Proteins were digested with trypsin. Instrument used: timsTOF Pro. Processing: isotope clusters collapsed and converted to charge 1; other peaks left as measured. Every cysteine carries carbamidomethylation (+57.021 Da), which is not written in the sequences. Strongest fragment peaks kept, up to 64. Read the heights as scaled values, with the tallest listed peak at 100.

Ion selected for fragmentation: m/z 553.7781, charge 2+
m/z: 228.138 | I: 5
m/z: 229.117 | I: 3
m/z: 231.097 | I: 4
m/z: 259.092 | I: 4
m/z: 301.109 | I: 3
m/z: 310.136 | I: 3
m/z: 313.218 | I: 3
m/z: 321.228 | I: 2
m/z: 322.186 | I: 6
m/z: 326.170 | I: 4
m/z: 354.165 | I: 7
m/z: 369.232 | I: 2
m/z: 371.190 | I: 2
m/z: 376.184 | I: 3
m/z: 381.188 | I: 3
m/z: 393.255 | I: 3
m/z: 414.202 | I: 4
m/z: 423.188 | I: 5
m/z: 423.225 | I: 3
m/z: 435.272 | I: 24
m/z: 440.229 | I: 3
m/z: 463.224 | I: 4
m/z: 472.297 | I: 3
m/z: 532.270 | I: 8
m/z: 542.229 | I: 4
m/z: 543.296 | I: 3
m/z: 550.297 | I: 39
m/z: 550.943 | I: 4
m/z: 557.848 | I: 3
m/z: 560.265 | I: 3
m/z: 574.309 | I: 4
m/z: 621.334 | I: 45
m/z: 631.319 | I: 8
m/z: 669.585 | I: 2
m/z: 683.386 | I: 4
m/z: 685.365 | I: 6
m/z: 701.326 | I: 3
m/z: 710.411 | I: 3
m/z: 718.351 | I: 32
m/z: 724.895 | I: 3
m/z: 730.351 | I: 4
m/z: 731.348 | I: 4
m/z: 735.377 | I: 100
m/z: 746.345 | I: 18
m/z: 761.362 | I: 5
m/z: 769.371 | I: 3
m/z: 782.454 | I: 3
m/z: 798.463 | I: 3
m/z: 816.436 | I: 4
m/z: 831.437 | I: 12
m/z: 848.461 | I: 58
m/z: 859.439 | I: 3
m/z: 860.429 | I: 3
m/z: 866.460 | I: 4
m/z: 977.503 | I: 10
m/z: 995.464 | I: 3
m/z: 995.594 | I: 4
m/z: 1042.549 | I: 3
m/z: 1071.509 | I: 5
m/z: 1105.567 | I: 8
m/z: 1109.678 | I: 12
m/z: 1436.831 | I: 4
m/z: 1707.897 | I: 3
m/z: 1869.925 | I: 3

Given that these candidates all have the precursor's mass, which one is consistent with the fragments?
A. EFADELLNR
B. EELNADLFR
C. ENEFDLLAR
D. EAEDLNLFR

Which one? B, EELNADLFR. b and y ions matched to peaks: 1 for A, 8 for B, 1 for C and 3 for D.

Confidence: secure
Peak labels: 229.117 -> int DL, 231.097 -> a2, 259.092 -> b2, 322.186 -> y2, 354.165 -> b3-18, 376.184 -> int DLF, 435.272 -> y3, 550.297 -> y4, 621.334 -> y5, 718.351 -> y6-17, 735.377 -> y6, 831.437 -> y7-17, 848.461 -> y7, 977.503 -> y8